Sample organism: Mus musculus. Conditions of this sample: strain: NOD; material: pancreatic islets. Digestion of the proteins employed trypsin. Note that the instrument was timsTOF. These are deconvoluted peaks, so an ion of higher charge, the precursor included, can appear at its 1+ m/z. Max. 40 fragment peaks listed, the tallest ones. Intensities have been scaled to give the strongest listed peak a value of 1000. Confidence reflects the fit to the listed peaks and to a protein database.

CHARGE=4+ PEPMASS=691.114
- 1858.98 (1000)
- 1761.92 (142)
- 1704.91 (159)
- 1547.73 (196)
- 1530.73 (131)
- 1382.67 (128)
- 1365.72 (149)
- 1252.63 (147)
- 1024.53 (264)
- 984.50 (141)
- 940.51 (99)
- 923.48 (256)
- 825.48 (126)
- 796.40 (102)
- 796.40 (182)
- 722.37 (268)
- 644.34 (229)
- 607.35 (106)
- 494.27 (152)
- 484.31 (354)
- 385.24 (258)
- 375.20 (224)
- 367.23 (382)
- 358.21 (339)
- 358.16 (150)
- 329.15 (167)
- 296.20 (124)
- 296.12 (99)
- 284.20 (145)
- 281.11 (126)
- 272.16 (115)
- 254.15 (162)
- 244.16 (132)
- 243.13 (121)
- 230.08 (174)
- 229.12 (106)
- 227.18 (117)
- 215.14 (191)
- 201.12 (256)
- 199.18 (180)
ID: [Carbamidomethyl]-LTLVC[Carbamidomethyl]STAPGPLELDLTGDLESFKK
ID confidence: uncertain, 40%
Neutral mass: 2760.427 Da
Fragment assignments:
201.12,int(LD-CO)
215.14,int(TL)
229.12,int(LD)
243.13,int(LE)
244.16,a2
254.15,b2-H2O
272.16,b2
358.16,int(ELD)
367.23,b3-H2O
385.24,b3
484.31,b4
607.35,int(PGPLEL)
644.34,b5
923.48,y8
1024.53,y9
1252.63,y11
1365.72,y12
1704.91,y15
1761.92,y16
1858.98,y17